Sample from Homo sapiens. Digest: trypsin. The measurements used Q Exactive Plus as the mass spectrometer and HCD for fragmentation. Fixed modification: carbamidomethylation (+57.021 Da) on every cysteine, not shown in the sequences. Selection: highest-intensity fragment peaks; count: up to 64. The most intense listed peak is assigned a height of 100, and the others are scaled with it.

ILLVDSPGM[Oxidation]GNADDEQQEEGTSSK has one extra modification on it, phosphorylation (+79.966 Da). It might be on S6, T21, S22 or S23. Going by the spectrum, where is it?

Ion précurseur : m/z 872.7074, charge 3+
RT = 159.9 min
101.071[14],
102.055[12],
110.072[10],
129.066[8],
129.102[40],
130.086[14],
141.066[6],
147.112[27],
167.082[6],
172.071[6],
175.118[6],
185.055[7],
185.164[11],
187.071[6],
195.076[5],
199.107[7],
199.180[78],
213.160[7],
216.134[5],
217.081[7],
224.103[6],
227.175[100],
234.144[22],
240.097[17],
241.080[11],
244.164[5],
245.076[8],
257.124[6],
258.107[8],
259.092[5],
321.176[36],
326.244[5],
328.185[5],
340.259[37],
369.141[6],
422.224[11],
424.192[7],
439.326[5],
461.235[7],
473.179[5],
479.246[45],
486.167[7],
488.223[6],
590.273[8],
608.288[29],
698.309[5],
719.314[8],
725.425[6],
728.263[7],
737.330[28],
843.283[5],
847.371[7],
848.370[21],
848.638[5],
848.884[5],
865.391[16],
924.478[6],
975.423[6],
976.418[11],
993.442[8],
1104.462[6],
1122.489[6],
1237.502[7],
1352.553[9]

The signal assigned to y5 at 479.246, y6 at 608.288 and y7 at 737.330 is compatible with S6 and not with T21. The signal assigned to y3 at 321.176, y5 at 479.246 and y6 at 608.288 is compatible with S6 and not with S22. Putting the modification on S6 matches y3 at 321.176, y5 at 479.246 and y6 at 608.288; putting it on S23 does not. ILLVDS[Phospho]PGM[Oxidation]GNADDEQQEEGTSSK, with S6 as the site.

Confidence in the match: 98%
Explained peaks: 101.071 (immonium Q) | 102.055 (immonium E) | 129.102 (y1-H2O) | 130.086 (y1-NH3) | 147.112 (y1) | 172.071 (internal-GN) | 185.164 (internal-LV-CO) | 187.071 (internal-AD) | 199.180 (a2) | 213.160 (internal-LV) | 216.134 (y2-H2O) | 217.081 (internal-DE-CO) | 227.175 (b2) | 234.144 (y2) | 240.097 (internal-EQ-H2O) | 241.080 (internal-EE-H2O) | 245.076 (internal-DE) | 257.124 (internal-QQ) | 258.107 (internal-EQ) | 259.092 (internal-EE) | 321.176 (y3) | 326.244 (internal-LLV) | 328.185 (internal-LVD) | 340.259 (b3) | 422.224 (y4) | 424.192 (y8-H2O 2+) | 439.326 (b4) | 461.235 (y5-H2O) | 473.179 (internal-PGM[Oxidation]GN) | 479.246 (y5) | 488.223 (y9-H2O 2+) | 590.273 (y6-H2O) | 608.288 (y6) | 719.314 (y7-H2O) | 737.330 (y7) | 847.371 (y8-H2O) | 865.391 (y8) | 924.478 (b9-H3PO4) | 976.418 (y9-NH3) | 993.442 (y9) | 1122.489 (y10) | 1352.553 (y12)